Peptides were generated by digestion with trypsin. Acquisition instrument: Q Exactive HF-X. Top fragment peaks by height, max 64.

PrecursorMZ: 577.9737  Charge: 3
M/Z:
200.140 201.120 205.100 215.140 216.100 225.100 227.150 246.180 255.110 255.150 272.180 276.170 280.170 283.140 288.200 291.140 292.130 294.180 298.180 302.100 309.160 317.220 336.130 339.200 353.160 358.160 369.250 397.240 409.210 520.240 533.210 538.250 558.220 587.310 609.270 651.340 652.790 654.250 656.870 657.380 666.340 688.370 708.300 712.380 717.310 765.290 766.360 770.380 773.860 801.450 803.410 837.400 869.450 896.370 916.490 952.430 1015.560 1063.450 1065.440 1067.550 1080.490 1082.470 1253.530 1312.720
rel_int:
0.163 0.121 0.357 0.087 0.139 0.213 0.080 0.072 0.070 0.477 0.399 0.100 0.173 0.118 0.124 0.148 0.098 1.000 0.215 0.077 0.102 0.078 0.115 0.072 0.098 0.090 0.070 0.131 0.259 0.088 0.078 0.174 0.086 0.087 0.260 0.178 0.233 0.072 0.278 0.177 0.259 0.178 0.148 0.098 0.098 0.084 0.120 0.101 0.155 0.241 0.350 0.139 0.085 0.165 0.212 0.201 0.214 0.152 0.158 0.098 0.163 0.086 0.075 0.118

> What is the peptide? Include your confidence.
FGSQPTVVLHGYEAVK (99%)

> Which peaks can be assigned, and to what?
205.100 → b2
803.410 → y7
656.870 → y12++
666.340 → y6
1015.560 → y9
916.490 → y8
1312.720 → y12
712.380 → y13-NH3++
292.130 → b3
317.220 → y3
246.180 → y2

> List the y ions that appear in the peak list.
y2, y3, y6, y7, y8, y9 and y12.

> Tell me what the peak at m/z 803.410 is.
The ion at m/z 803.410 is y7, corresponding to the last 7 residues (HGYEAVK), charge 1+.

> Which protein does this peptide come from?
Cytochrome P450 2C12, female-specific (Cyp2c12, P11510), residues 69 to 84.